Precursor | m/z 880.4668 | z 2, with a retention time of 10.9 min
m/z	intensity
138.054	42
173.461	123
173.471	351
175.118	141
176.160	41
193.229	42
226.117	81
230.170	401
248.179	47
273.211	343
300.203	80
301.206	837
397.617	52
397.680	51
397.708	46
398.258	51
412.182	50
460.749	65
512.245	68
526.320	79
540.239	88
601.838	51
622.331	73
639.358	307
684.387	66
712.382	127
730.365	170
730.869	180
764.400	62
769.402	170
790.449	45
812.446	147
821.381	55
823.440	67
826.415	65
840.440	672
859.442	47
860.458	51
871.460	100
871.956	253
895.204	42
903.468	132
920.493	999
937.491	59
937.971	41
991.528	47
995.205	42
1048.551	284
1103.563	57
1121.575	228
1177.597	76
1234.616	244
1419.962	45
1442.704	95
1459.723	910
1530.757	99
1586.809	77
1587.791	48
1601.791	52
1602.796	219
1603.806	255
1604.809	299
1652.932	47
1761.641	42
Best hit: (tmt)-APQGEGAPPSPGPVNR (99%)
Precursor error: -1.4 ppm | Bonds covered: 10 of 15 | Protein: Calcium channel YVC1-like C-terminal transmembrane domain-containing protein (CTHT_0036450, G0S7D3) | Position in protein: 9-24 | Precursor neutral mass: 1758.919 Da
What each peak is: y1+ 175.118, y6+ 639.358, y8+ 823.440, y9+ 920.493, y9++ 460.749, y10+ 991.528, y11+ 1048.551, y12+ 1177.597, y13+ 1234.616, y15+ 1459.723, y15++ 730.365, b1+ 301.206, b2+ 398.258, b3+ 526.320, b5+ 712.382, b6+ 769.402, b7+ 840.440, b8+ 937.491, b10+ 1121.575, y6-NH3+ 622.331, y9-NH3+ 903.468, y15-NH3+ 1442.704, b10-H2O+ 1103.563, a1+ 273.211, a5+ 684.387, a7+ 812.446, p-H2O++ 871.460, p-NH3++ 871.956, int(PQ) 226.117, int(PQGE) 412.182, int(PQGEGA) 540.239, whole tag 230.170, y15++ isotope 730.869

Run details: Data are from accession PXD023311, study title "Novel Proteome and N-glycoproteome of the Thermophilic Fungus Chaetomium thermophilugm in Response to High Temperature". Sample species: Thermochaetoides thermophila. Sample details: strain: CGMCC 3.17990; material: mycelium; medium: CCM medium; time: 3 days growth; temperature: 30, 50 and 55 °C mixed in one TMT set; fraction: 13. Proteolytic enzyme: trypsin. Fragment spectra were generated by HCD and measured on Q Exactive Plus.